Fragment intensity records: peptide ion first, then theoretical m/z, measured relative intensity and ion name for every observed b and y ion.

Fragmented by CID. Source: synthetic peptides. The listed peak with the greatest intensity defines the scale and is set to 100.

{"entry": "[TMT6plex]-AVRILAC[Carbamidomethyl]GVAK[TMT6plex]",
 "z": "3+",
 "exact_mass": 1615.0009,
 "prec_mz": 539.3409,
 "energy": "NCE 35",
 "peak_list": [[188.642,2.00,"y1²⁺"],[273.694,3.00,"y3²⁺"],[278.692,15.00,"b3²⁺"],[301.207,6.00,"b1"],[302.205,1.00,"y4²⁺"],[335.234,5.00,"b4²⁺"],[376.276,36.01,"y1"],[382.220,3.00,"y5²⁺"],[391.776,6.00,"b5²⁺"],[400.276,9.00,"b2"],[417.739,3.00,"y6²⁺"],[427.295,10.00,"b6²⁺"],[447.313,100.00,"y2"],[474.281,2.00,"y7²⁺"],[507.310,21.00,"b7²⁺"],[530.823,3.00,"y8²⁺"],[546.381,15.00,"y3"],[556.377,6.00,"b3"],[585.355,41.99,"b9²⁺"],[603.403,50.00,"y4"],[608.873,7.00,"y9²⁺"],[620.873,24.00,"b10²⁺"],[658.408,15.00,"y10²⁺"],[669.461,1.00,"b4"],[763.433,24.00,"y5"],[782.545,5.00,"b5"],[834.471,15.00,"y6"],[853.582,7.00,"b6"],[947.555,5.00,"y7"],[1013.613,1.00,"b7"],[1060.639,4.00,"y8"],[1070.634,5.00,"b8"],[1169.703,5.00,"b9"],[1240.740,7.00,"b10"]]}

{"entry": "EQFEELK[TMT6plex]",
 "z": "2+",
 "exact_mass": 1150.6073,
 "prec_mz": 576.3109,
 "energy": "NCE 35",
 "peak_list": [[258.108,5.71,"b2"],[376.276,100.00,"y1"],[405.177,2.86,"b3"],[447.760,11.43,"y5²⁺"],[489.360,54.30,"y2"],[511.790,5.71,"y6²⁺"],[534.219,17.14,"b4"],[618.402,37.13,"y3"],[663.262,5.71,"b5"],[747.445,14.28,"y4"],[776.346,20.00,"b6"],[894.513,22.85,"y5"],[1022.572,2.86,"y6"]]}

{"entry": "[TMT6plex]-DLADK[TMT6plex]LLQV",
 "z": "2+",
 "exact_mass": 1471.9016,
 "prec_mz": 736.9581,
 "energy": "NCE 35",
 "peak_list": [[345.197,16.00,"b1"],[458.281,7.00,"b2"],[472.313,1.00,"y4"],[501.305,7.00,"b5²⁺"],[529.318,8.00,"b3"],[557.847,54.00,"b6²⁺"],[614.389,100.00,"b7²⁺"],[644.345,50.00,"b4"],[829.571,30.00,"y5"],[944.598,4.00,"y6"],[1001.603,2.00,"b5"],[1015.635,4.00,"y7"],[1114.687,2.00,"b6"],[1128.719,4.00,"y8"],[1227.771,3.00,"b7"]]}